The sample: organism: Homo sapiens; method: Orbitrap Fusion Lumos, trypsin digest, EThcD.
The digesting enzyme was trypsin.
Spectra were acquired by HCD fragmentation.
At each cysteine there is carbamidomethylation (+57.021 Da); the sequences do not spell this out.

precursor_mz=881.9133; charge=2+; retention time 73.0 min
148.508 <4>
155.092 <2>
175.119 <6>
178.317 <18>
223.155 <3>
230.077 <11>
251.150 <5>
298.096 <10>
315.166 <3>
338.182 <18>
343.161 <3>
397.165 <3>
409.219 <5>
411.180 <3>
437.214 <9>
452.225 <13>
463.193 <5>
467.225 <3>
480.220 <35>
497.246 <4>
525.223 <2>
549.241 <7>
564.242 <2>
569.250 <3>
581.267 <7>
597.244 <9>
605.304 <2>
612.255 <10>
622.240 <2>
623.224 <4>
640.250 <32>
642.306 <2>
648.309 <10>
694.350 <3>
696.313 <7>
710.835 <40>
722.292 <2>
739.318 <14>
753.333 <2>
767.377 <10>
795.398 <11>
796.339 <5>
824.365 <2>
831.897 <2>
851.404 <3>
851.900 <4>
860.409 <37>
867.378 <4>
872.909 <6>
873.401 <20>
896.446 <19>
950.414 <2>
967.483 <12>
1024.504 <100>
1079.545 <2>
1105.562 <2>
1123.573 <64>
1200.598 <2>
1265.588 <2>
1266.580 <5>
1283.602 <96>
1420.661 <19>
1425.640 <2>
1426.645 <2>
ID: [Carbamyl]-GELHCVGATTLNEYR
Certainty: good, 85%
Alternative assignments: nothing close
Modified residues: carbamylation on the N-terminus; Intensity explained: 81%; Bonds covered: 14 of 14; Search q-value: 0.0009
Annotation: y1 175.119 | y2 338.182 | y3 467.225 | y4 581.267 | y5 694.350 | y6 795.398 | y7 896.446 | y8 967.483 | y9 1024.504 | y10 1123.573 | y11 1283.602 | y11++ 642.306 | y12 1420.661 | y12++ 710.835 | y13++ 767.377 | y14++ 831.897 | b2 230.077 | b3 343.161 | b4 480.220 | b5 640.250 | b6 739.318 | b7 796.339 | b8 867.378 | b13 1425.640 | y4-NH3 564.242 | y10-H2O 1105.562 | y11-H2O 1265.588 | y11-NH3 1266.580 | b5-H2O 622.240 | b9-H2O 950.414 | a3 315.166 | a4 452.225 | a5 612.255 | prec-H2O++ 872.909 | prec-NH3++ 873.401 | internal-LH-CO 223.155 | internal-LH 251.150 | internal-HC 298.096 | internal-HCV 397.165 | internal-LHC 411.180 | b13 13C 1426.645